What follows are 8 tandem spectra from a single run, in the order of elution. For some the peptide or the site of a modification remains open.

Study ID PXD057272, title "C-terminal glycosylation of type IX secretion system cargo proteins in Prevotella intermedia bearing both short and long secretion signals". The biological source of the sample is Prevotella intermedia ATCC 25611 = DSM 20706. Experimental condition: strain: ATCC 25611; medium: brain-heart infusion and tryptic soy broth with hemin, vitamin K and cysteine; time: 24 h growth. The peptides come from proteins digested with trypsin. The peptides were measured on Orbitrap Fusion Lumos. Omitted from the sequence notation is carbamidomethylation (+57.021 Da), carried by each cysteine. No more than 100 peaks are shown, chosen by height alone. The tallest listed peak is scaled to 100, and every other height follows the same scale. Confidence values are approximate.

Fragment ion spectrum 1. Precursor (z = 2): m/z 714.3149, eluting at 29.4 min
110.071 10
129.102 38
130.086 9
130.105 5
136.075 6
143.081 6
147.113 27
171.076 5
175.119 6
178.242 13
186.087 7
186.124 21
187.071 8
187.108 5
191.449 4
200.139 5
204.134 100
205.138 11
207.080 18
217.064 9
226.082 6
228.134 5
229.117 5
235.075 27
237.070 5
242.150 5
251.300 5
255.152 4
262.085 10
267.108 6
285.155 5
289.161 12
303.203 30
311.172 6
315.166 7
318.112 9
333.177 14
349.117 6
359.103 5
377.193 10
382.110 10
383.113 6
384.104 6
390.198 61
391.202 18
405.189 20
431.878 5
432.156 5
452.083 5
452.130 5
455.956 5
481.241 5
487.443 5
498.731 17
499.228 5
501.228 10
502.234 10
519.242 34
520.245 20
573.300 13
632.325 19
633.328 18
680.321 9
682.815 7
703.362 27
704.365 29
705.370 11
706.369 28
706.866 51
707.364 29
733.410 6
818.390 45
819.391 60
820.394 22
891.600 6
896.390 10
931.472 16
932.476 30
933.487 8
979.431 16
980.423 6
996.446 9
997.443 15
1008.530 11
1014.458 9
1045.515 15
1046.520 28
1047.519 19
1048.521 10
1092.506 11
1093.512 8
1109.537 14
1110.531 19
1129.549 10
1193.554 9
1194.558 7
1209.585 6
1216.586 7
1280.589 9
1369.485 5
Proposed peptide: M[+15.9949]SMNLDSLEGEGK picked at isotope +1
ID confidence: very high, 98%
Molecular formula: C56H95N15O24S2
Protein: Beta sliding clamp (dnaN, A0A2D3N9J5)
Residues: 55-67
Protein's organism: Prevotella intermedia
Neutral mass: 1426.615 Da (M+1 peak)
Residues whose order the peaks leave open: M1-S2, M3-S7
Fragment matches: 129.102 y1-H2O, 130.086 y1-NH3, 130.105 y1-H2O 13C, 147.113 y1, 171.076 b2-CH4SO, 186.124 y2-H2O, 187.108 y2-NH3, 204.134 y2, 205.138 y2 13C, 207.080 a2, 217.064 b2-H2O, 235.075 b2, 315.166 y3-H2O, 333.177 y3, 390.198 y4, 391.202 y4 13C, 501.228 y5-H2O, 502.234 y5-H2O 13C, 519.242 y5, 520.245 y5 13C, 632.325 y6, 633.328 y6 13C

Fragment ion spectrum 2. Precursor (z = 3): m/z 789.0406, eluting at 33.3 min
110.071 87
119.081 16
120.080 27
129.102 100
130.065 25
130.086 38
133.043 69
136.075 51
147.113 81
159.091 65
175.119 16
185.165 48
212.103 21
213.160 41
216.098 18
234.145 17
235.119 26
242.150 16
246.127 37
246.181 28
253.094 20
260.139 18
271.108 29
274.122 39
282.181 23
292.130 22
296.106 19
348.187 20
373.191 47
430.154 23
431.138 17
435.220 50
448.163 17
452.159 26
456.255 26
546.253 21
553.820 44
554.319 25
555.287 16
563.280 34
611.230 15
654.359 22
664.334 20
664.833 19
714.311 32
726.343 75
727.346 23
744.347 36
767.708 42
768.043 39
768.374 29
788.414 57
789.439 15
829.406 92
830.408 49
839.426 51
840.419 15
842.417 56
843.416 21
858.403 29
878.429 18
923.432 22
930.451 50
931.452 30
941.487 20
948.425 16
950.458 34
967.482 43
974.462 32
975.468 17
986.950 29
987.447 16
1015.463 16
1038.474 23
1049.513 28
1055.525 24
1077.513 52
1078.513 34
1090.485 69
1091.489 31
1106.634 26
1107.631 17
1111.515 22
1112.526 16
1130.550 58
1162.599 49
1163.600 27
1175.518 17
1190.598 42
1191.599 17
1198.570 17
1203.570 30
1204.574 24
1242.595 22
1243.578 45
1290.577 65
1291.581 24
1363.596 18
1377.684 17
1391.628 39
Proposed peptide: ALRDW[+15.9949]GFTNIHCVEEQM[+15.9949]VK
ID confidence: moderate, 65%
Neutral mass: 2364.100 Da
Fragment matches: 110.071 imm(H), 120.080 imm(F), 129.102 y1-H2O, 130.086 y1-NH3, 133.043 imm(C(cam)), 147.113 y1, 159.091 imm(W), 246.181 y2, 456.255 b4, 664.334 b11++, 664.833 b11++ 13C, 744.347 b12++, 767.708 prec-CH4SO+++, 768.043 prec-CH4SO+++ 13C, 768.374 prec-CH4SO+++ 13C2, 858.403 b14++, 878.429 y7, 974.462 y8-CH4SO, 975.468 y8-CH4SO 13C, 986.950 b16++, 987.447 b16++ 13C, 1049.513 a9, 1077.513 b9, 1078.513 b9 13C, 1111.515 y9-CH4SO, 1112.526 y9-CH4SO 13C, 1162.599 a10, 1163.600 a10 13C, 1175.518 y9, 1190.598 b10, 1191.599 b10 13C

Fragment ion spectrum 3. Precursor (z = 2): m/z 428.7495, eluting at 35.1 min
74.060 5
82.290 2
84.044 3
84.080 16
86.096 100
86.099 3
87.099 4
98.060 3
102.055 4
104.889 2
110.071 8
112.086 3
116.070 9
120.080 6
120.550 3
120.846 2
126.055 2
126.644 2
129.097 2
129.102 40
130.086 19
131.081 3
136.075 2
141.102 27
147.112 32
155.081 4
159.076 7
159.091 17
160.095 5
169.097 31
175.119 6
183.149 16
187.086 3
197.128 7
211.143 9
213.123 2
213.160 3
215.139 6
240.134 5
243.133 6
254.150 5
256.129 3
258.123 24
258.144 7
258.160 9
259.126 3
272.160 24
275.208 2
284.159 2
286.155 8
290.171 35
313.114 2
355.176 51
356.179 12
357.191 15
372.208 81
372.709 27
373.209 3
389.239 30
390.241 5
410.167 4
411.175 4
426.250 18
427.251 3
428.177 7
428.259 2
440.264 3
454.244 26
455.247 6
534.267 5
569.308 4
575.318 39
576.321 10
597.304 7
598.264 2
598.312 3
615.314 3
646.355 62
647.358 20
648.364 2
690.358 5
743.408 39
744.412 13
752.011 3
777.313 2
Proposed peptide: LPAWVE[+14.0157]K
ID confidence: high, 90%
Molecular formula: C42H65N9O10
Error: -1.2 ppm
Neutral mass: 855.484 Da
Residues whose order the peaks leave open: none
Fragment matches: 84.080 imm(K-NH3), 86.096 imm(L/I), 87.099 imm(L/I) 13C, 129.102 y1-H2O, 130.086 y1-NH3, 141.102 int PA-CO, 147.112 y1, 159.091 imm(W), 160.095 imm(W) 13C, 169.097 int PA, 183.149 a2, 211.143 b2, 215.139 int VE[+14.0157]-CO, 243.133 int VE[+14.0157], 258.123 int AW, 258.160 int WV-CO, 259.126 int AW 13C, 272.160 y2-H2O, 286.155 int WV, 290.171 y2, 355.176 int PAW, 356.179 int PAW 13C, 357.191 int AWV, 372.208 y6++, 372.709 y6++ 13C, 373.209 y6++ 13C2, 389.239 y3, 390.241 y3 13C, 454.244 int PAWV, 455.247 int PAWV 13C, 575.318 y4, 576.321 y4 13C, 597.304 int PAWVE[+14.0157], 598.312 int PAWVE[+14.0157] 13C, 646.355 y5, 647.358 y5 13C, 648.364 y5 13C2, 743.408 y6, 744.412 y6 13C

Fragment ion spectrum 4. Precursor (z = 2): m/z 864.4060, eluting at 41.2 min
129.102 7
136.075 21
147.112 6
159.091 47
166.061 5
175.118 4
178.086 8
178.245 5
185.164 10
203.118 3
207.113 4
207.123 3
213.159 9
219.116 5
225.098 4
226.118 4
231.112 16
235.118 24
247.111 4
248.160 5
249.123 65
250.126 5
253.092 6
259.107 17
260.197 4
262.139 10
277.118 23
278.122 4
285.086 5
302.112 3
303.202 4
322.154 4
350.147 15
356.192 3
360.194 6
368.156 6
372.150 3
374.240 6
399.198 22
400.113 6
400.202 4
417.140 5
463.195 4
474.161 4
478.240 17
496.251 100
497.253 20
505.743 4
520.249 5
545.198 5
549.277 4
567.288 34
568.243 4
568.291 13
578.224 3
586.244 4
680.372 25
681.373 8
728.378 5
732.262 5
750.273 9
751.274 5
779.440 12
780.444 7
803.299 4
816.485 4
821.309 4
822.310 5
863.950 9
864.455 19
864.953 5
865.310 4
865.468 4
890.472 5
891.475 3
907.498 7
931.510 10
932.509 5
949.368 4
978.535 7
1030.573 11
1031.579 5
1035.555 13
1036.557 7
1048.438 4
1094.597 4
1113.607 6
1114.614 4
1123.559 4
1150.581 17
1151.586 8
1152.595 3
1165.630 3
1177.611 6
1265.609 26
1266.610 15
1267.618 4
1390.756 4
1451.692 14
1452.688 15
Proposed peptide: [+42.0106]-AYWDDGAQVLAPHDK
ID confidence: moderate, 80%
Neutral mass: 1726.797 Da
Fragment matches: 129.102 y1-H2O, 136.075 imm(Y), 147.112 y1, 159.091 imm(W), 185.164 int VL-CO, 207.123 int PH-CO, 213.159 int VL, 225.098 int HD-CO, 235.118 int PH, 249.123 a2, 250.126 a2 13C, 253.092 int HD, 259.107 b2-H2O, 262.139 y2, 277.118 b2, 278.122 b2 13C, 302.112 int WD, 322.154 int YW-CO, 350.147 int YW, 356.192 int GAQV, 372.150 int DGAQ, 399.198 y3, 400.202 y3 13C, 417.140 int WDD, 463.195 b3, 474.161 int WDDG, 478.240 y4-H2O, 496.251 y4, 497.253 y4 13C, 549.277 y5-H2O, 567.288 y5, 568.291 y5 13C, 578.224 b4, 680.372 y6, 681.373 y6 13C, 732.262 b6-H2O, 750.273 b6, 751.274 b6 13C, 779.440 y7, 780.444 y7 13C, 803.299 b7-H2O, 821.309 b7, 890.472 y8-NH3, 891.475 y8-NH3 13C, 907.498 y8, 949.368 b8, 978.535 y9, 1035.555 y10, 1036.557 y10 13C, 1048.438 b9, 1150.581 y11, 1151.586 y11 13C, 1152.595 y11 13C2, 1265.609 y12, 1266.610 y12 13C, 1267.618 y12 13C2, 1451.692 y13, 1452.688 y13 13C

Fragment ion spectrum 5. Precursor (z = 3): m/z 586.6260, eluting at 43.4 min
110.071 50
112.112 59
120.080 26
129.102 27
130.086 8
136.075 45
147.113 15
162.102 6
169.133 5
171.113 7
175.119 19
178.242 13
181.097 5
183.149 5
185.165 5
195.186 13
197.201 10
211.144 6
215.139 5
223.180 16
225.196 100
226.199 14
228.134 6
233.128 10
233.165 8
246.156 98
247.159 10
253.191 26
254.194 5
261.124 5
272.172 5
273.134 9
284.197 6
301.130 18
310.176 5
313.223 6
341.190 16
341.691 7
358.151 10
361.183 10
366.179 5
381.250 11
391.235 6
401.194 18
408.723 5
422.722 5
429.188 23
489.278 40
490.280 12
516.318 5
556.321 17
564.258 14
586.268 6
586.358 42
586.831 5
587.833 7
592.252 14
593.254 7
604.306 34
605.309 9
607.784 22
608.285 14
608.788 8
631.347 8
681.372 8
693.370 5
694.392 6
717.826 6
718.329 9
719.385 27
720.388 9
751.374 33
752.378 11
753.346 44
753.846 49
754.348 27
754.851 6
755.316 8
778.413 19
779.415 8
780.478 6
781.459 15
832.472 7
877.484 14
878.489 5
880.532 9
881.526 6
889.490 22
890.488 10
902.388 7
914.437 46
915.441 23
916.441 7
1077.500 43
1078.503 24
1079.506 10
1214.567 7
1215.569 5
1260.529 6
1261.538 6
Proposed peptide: [+26.0157]-LLAGYHYYFDKDAR
ID confidence: moderate, 65%
Neutral mass: 1756.856 Da
Fragment matches: 110.071 imm(H), 112.112 a1, 120.080 imm(F), 136.075 imm(Y), 175.119 y1, 181.097 y3++, 225.196 a2, 226.199 a2 13C, 246.156 y2, 247.159 y2 13C, 253.191 b2, 254.194 b2 13C, 273.134 int YH-CO, 301.130 int YH, 341.190 b6++, 341.691 b6++ 13C, 358.151 int GYH, 361.183 y3, 381.250 b4, 422.722 b7++, 429.188 int AGYH, 489.278 y4, 490.280 y4 13C, 604.306 y5, 605.309 y5 13C, 607.784 y9++, 608.285 y9++ 13C, 608.788 y9++ 13C2, 681.372 b6, 717.826 y11++, 718.329 y11++ 13C, 751.374 y6, 752.378 y6 13C, 753.346 y12++, 753.846 y12++ 13C, 754.348 y12++ 13C2, 754.851 y12++ 13C3, 914.437 y7, 915.441 y7 13C, 916.441 y7 13C2, 1077.500 y8, 1078.503 y8 13C, 1079.506 y8 13C2, 1214.567 y9, 1215.569 y9 13C

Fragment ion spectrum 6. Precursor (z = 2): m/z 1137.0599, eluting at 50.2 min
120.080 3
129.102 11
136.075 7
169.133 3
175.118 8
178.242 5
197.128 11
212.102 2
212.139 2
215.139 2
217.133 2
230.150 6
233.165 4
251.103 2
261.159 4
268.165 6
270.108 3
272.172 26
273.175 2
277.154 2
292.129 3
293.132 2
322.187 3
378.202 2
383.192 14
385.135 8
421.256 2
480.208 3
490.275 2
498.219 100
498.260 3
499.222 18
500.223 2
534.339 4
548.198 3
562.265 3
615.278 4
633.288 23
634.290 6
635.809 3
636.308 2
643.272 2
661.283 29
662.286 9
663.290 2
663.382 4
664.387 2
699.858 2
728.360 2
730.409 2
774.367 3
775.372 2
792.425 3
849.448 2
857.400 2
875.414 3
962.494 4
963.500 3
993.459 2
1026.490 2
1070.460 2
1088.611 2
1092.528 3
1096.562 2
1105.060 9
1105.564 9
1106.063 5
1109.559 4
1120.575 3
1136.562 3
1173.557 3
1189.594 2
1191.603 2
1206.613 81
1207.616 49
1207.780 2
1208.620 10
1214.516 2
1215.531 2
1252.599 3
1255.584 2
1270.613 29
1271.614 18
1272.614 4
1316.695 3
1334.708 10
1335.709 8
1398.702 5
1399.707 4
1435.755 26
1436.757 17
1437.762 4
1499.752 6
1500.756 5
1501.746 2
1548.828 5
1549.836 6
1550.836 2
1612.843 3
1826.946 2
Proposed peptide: [+26.0157]-IGADDYITKPFSM[+15.9949]EELVFR
ID confidence: high, 90%
Error: -1.5 ppm
Neutral mass: 2272.105 Da
Residues whose order the peaks leave open: I1-G2, S12-M13
Fragment matches: 120.080 imm(F), 136.075 imm(Y), 169.133 a2, 175.118 y1, 197.128 b2, 212.139 int TK-H2O, 215.139 int IT, 230.150 int TK, 268.165 b3, 277.154 int YI, 322.187 y2, 378.202 int YIT, 383.192 b4, 421.256 y3, 480.208 b5-H2O, 498.219 b5, 499.222 b5 13C, 500.223 b5 13C2, 534.339 y4, 633.288 a6, 634.290 a6 13C, 635.809 y10++, 636.308 y10++ 13C, 643.272 b6-H2O, 661.283 b6, 662.286 b6 13C, 663.290 b6 13C2, 663.382 y5, 664.387 y5 13C, 699.858 y11++, 774.367 b7, 775.372 b7 13C, 792.425 y6, 857.400 b8-H2O, 875.414 b8, 962.494 y8-CH4SO, 963.500 y8-CH4SO 13C, 1026.490 y8, 1105.060 prec-CH4SO++, 1105.564 prec-CH4SO++ 13C, 1106.063 prec-CH4SO++ 13C2, 1109.559 y9-CH4SO, 1173.557 y9, 1206.613 y10-CH4SO, 1207.616 y10-CH4SO 13C, 1208.620 y10-CH4SO 13C2, 1252.599 y10-H2O, 1270.613 y10, 1271.614 y10 13C, 1272.614 y10 13C2, 1334.708 y11-CH4SO, 1335.709 y11-CH4SO 13C, 1398.702 y11, 1399.707 y11 13C, 1435.755 y12-CH4SO, 1436.757 y12-CH4SO 13C, 1437.762 y12-CH4SO 13C2, 1499.752 y12, 1500.756 y12 13C, 1501.746 y12 13C2, 1612.843 y13

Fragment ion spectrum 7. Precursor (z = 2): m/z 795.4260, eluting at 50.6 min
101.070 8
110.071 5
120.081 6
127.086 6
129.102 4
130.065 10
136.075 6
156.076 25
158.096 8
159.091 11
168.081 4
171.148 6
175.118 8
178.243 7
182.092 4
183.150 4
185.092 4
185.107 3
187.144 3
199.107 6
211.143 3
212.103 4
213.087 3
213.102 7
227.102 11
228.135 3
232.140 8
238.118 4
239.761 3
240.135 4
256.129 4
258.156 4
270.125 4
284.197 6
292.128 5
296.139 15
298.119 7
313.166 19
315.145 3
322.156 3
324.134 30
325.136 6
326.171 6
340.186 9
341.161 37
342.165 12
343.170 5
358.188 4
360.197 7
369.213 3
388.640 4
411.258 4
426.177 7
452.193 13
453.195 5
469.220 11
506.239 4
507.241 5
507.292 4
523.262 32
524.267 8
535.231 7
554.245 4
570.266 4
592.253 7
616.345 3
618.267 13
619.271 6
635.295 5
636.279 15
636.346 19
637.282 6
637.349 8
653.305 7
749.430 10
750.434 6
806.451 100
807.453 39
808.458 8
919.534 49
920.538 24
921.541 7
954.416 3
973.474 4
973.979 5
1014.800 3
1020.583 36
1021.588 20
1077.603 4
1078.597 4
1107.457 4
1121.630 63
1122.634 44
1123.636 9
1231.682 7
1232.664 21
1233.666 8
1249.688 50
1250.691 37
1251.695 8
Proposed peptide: [+26.0157]-QWQTTIGLIYQGR
ID confidence: high, 85%
Error: +0.8 ppm
Neutral mass: 1588.837 Da
Residues whose order the peaks leave open: Q1-W2
Fragment matches: 101.070 imm(Q), 127.086 a1, 136.075 imm(Y), 159.091 imm(W), 175.118 y1, 232.140 y2, 284.197 int IGL, 292.128 int YQ, 313.166 a2, 315.145 int WQ, 324.134 b2-NH3, 325.136 b2-NH3 13C, 341.161 b2, 342.165 b2 13C, 343.170 b2 13C2, 360.197 y3, 452.193 b3-NH3, 453.195 b3-NH3 13C, 469.220 b3, 506.239 y4-NH3, 523.262 y4, 524.267 y4 13C, 570.266 b4, 616.345 y11-H2O++, 636.346 y5, 637.349 y5 13C, 653.305 b5-H2O, 749.430 y6, 750.434 y6 13C, 806.451 y7, 807.453 y7 13C, 808.458 y7 13C2, 919.534 y8, 920.538 y8 13C, 921.541 y8 13C2, 1020.583 y9, 1021.588 y9 13C, 1121.630 y10, 1122.634 y10 13C, 1123.636 y10 13C2, 1231.682 y11-H2O, 1232.664 y11-NH3, 1233.666 y11-NH3 13C, 1249.688 y11, 1250.691 y11 13C, 1251.695 y11 13C2

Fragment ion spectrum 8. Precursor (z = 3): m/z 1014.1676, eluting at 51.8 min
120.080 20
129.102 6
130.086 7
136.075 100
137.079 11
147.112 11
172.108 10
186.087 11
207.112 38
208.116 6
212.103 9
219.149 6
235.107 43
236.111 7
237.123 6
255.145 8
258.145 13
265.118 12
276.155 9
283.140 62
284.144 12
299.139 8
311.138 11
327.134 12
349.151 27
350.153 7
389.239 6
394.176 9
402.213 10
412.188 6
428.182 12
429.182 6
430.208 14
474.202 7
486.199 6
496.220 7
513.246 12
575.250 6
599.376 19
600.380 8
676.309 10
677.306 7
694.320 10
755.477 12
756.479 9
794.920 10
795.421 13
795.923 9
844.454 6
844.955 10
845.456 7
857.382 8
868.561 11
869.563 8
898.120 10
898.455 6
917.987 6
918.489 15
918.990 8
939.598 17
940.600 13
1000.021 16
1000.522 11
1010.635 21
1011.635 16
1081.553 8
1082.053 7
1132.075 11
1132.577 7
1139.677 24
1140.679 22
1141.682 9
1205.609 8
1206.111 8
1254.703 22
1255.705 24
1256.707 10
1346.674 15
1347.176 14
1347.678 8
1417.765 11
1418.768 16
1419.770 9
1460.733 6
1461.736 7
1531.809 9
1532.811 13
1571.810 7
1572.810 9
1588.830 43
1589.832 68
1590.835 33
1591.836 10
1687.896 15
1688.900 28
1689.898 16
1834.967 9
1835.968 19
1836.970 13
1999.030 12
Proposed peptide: not identified
Neutral mass: 3039.481 Da